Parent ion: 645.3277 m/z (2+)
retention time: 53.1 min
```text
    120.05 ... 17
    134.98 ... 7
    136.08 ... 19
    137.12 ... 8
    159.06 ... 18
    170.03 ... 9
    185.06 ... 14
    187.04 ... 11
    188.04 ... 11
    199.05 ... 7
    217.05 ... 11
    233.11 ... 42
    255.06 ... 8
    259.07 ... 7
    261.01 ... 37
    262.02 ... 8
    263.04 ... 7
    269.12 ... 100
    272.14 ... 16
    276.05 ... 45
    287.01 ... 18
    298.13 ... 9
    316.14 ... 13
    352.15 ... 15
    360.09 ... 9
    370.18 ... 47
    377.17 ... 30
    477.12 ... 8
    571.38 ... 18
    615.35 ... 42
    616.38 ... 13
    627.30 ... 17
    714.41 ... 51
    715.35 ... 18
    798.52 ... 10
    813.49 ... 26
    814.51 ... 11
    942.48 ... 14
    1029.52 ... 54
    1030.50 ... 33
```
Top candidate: MESEVVSMVLR[+10.0083]
Chance of being right: 99%
Alternative assignments: -
Mods: a heavy SILAC label on R11
Theoretical neutral mass: 1288.6395 Da
Error: +1.1 ppm
Explained intensity: 43%
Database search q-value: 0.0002
From protein: Sphingosine-1-phosphate lyase (DPL1, Q05567)
Position in protein: 208-218
Species: Saccharomyces cerevisiae
What each peak is:
1029.52 y9
714.41 y6
233.11 a2
615.35 y5
261.01 b2
1030.50 y9 isotope
813.49 y7
715.35 y6 isotope
942.48 y8
185.06 y1
616.38 y5 isotope
814.51 y7 isotope
298.13 y2
477.12 b4

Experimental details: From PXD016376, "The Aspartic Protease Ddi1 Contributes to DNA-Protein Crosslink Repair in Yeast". Species of origin: Saccharomyces cerevisiae. The sample: material: chromatin fraction. Proteins were digested with trypsin. MS2 spectra: HCD, acquired on Orbitrap Fusion. Low-resolution MS/MS; allow 0.5 m/z on fragment masses.